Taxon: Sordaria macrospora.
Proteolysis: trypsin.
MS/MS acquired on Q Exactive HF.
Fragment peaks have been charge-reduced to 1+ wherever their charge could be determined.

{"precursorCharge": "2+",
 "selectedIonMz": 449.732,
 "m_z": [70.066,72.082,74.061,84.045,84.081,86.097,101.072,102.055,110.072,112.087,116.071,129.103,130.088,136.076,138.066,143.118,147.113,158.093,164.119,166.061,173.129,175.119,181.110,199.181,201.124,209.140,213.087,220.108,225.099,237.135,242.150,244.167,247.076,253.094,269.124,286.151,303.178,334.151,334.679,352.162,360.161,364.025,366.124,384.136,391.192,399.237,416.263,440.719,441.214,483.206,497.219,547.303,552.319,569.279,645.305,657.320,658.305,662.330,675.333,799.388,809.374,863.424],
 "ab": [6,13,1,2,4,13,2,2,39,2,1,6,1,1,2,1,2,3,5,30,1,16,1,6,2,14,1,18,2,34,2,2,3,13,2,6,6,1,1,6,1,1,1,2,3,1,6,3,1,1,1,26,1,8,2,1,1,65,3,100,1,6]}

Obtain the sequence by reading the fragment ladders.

The precursor has m/z 449.732 and charge 2+, which gives a neutral mass of 897.449 Da.

y-ion ladder, read starting at the C-terminus, from H2O plus a proton (19.018):
y1 175.119: +156.101 = R
y2 303.178: +128.059 = Q
y3 416.263: +113.085 = L/I
y4 547.303: +131.040 = M
y5 662.330: +115.027 = D
y6 799.388: +137.058 = H
MH+ exceeds the last y ion by 99.07, corresponding to V

Take a proton (1.007) as the start and read the b series from the N-terminus:
b2 237.135: +236.128 = a gap (could be H + V, in either order)
b3 352.162: +115.027 = D
b4 483.206: +131.044 = M
Last b ion to whole peptide (MH+, less water): 397.24 = a gap (residues unknown)

matched_peptide = VHDMIQR; calculated_mass = 897.449 Da. The mass differences alone cannot distinguish L from I.

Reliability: near certain
Peak assignments: imm V 72.082; imm Q-NH3 84.045; imm L/I 86.097; imm Q 101.072; imm H 110.072; imm R-NH3 112.087; y1-NH3 158.093; y1 175.119; a2 209.140; internal-HD-CO 225.099; b2 237.135; internal-IQ 242.150; internal-DM 247.076; internal-HD 253.094; y2-NH3 286.151; y2 303.178; b3-H2O 334.151; b3 352.162; internal-DMI 360.161; internal-HDM 384.136; y6-H2O 2+ 391.192; y3-NH3 399.237; y3 416.263; parent-NH3 2+ 441.214; b4 483.206; internal-HDMI 497.219; y4 547.303; y5-NH3 645.305; y5 662.330; y6 799.388